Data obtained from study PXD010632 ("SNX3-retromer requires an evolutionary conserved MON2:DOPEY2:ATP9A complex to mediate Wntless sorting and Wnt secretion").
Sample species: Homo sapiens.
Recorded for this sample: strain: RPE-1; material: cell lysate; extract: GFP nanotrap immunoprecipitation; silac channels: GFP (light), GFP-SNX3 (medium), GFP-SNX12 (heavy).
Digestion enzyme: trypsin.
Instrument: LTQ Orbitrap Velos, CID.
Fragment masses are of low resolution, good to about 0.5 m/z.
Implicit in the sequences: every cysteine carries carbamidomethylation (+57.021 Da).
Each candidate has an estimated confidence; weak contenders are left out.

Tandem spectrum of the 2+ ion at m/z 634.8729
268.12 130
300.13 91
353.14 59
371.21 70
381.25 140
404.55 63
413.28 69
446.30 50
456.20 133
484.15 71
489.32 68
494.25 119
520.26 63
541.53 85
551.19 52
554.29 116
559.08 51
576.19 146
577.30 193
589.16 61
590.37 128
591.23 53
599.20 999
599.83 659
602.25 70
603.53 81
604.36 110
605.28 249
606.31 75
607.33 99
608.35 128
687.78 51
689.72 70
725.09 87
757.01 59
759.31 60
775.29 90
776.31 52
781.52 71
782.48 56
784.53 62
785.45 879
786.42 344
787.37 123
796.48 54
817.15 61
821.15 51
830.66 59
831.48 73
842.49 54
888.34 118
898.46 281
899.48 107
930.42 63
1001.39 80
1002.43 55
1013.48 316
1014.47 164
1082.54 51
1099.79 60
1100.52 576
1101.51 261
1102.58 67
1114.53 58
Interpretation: APSDLYQIILK[Label:13C(6)15N(2)] - 99%
Modifications: a heavy SILAC label on K11 | Chemical formula: C53[13C]6H97N11[15N]2O17 | Monoisotopic mass: 1267.7267 Da | Error: +3.6 ppm | Share of listed intensity explained: 61% | Protein: Calpain-1 catalytic subunit (CAPN1, P07384) | Protein's organism: Homo sapiens | Order not shown by the fragments: Y6-Q7
Fragment annotation:
y2: 268.12
b4-H2O: 353.14
y3: 381.25
b5: 484.15
y4: 494.25
y10-H2O++: 590.37
y10++: 599.20
y5-H2O: 604.36
y5-NH3: 605.28
y5-NH3 M+1: 606.31
b7: 775.29
b7 M+1: 776.31
y6: 785.45
y6 M+1: 786.42
b8: 888.34
y7: 898.46
y7 M+1: 899.48
b9: 1001.39
b9 M+1: 1002.43
y8: 1013.48
y8 M+1: 1014.47
y9-H2O: 1082.54
y9: 1100.52
y9 M+1: 1101.51
b10: 1114.53